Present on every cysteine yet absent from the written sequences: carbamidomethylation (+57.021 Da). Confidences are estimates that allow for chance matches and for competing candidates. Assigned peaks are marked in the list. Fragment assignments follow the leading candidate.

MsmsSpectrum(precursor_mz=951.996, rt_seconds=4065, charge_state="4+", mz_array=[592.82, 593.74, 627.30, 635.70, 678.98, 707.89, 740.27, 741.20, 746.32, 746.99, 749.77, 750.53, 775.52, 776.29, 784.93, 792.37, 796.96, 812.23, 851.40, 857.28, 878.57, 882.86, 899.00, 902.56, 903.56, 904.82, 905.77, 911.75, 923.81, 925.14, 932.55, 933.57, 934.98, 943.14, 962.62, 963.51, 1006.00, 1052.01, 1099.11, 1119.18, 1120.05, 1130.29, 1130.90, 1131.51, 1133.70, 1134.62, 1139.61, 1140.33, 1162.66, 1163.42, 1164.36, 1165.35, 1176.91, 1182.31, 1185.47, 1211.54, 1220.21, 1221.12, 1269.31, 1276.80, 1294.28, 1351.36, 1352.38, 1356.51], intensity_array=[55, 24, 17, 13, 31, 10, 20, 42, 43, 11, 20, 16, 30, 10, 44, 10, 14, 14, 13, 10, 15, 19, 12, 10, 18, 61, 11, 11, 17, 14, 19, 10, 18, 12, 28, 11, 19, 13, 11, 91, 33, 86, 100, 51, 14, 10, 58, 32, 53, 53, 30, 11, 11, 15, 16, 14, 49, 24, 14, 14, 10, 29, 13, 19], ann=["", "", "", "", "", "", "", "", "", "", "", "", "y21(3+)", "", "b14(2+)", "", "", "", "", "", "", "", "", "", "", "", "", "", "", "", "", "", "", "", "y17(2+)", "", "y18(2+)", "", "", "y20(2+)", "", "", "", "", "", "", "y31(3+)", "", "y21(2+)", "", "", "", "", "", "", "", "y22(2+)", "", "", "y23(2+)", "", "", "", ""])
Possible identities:
* LFQPSRPSLNLLDSPESPQDSQVPSVHVEVHLPR (90%)
PTMs: none
Bonds covered: 7 of 33
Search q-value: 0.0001
Order taken from the database: L1-Q3, P4-L11, P15-E16, P18-R34

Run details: The sample was digested using trypsin. Fragmentation mode: CID. Fragment masses are of low resolution, good to about 0.5 m/z.